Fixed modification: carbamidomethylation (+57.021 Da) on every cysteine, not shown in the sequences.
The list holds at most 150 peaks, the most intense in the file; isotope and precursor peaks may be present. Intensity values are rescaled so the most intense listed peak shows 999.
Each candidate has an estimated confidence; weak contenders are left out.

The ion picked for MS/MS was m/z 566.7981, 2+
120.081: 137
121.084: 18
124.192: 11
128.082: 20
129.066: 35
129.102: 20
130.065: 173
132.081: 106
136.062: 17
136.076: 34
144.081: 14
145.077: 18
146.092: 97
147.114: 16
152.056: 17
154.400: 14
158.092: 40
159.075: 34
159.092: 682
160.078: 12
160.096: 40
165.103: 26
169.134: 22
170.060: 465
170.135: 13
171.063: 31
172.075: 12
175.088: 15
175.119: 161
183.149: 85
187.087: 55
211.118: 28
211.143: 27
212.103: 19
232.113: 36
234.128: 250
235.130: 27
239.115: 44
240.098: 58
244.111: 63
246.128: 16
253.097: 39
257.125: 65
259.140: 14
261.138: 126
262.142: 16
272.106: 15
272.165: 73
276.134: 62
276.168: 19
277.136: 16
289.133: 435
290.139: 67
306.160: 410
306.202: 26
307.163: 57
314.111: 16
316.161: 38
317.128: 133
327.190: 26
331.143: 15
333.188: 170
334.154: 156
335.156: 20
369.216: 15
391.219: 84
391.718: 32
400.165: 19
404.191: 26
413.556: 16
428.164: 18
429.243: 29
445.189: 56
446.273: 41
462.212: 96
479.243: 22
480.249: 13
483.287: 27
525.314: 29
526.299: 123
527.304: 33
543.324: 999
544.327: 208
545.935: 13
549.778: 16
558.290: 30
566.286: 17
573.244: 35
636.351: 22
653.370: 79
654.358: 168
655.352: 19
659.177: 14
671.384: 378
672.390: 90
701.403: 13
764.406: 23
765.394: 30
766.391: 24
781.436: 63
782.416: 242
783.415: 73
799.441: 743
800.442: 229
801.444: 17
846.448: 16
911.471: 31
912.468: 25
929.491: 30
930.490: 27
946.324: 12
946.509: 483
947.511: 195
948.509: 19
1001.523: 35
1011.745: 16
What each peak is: y_1 +R at 175.119, y_2 +T at 276.168, y_3 +G at 333.188, y_4 +I at 446.273, y_5 +P at 543.324, y_5++ at 272.165, y_6 +Q at 671.384, y_7 +Q at 799.441, y_8 +F at 946.509, b_2 +WF at 334.154, b_3 +Q at 462.212, y_1-NH3 at 158.092, y_2-NH3 at 259.140, y_3-NH3 at 316.161, y_4-NH3 at 429.243, y_5-H2O at 525.314, y_5-NH3 at 526.299, y_6-H2O at 653.370, y_6-NH3 at 654.358, y_6-H2O++ at 327.190, y_7-H2O at 781.436, y_7-NH3 at 782.416, y_7-H2O++ at 391.219, y_8-NH3 at 929.491, b_3-NH3 at 445.189, b_4-NH3 at 573.244, a_2 at 306.160, parent-NH3++ at 558.290, int(GT) at 159.075, int(PI-CO) at 183.149, int(PI) at 211.143, int(QQ) at 257.125, int(FQ) at 276.134, int(PIGT) at 369.216, int(FQQ) at 404.191, imm F at 120.081, imm W at 159.092, imm F iso1 at 121.084, imm W iso1 at 160.096, int(FQ) iso1 at 277.136, a_2 iso1 at 307.163, b_2 iso1 at 335.156, y_7-H2O++ iso1 at 391.718, y_5-NH3 iso1 at 527.304, y_5 iso1 at 544.327, y_6 iso1 at 672.390, y_7-NH3 iso1 at 783.415, y_7 iso1 at 800.442, y_7 iso2 at 801.444, y_8-NH3 iso1 at 930.490, y_8 iso1 at 947.511, y_8 iso2 at 948.509
Matches:
#1 WFQQPIGTR (confident)
Modified residues: none
Molecular formula: C53H77N15O13
Calculated mass: 1131.5825 Da
Share of listed intensity explained: 69%
Source protein: Glutamate/aspartate transport protein (ABC superfamily, peri_bind) high affinity periplasmic solute-binding protein (gltI, Q1LEI1)
Location: 271-279
Species: Cupriavidus metallidurans
Neutral mass: 1131.582 Da
Residues whose order the peaks leave open: none

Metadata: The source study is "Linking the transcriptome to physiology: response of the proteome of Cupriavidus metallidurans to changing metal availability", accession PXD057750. The sample under study is from Cupriavidus metallidurans CH34. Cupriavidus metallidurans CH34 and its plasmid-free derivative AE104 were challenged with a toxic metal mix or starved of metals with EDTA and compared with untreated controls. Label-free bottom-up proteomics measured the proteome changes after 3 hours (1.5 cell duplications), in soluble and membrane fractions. Sample details: medium: Tris-buffered mineral salt medium with sodium gluconate. Proteolytic enzyme: trypsin. MS/MS on Orbitrap Exploris 480, fragmentation by HCD.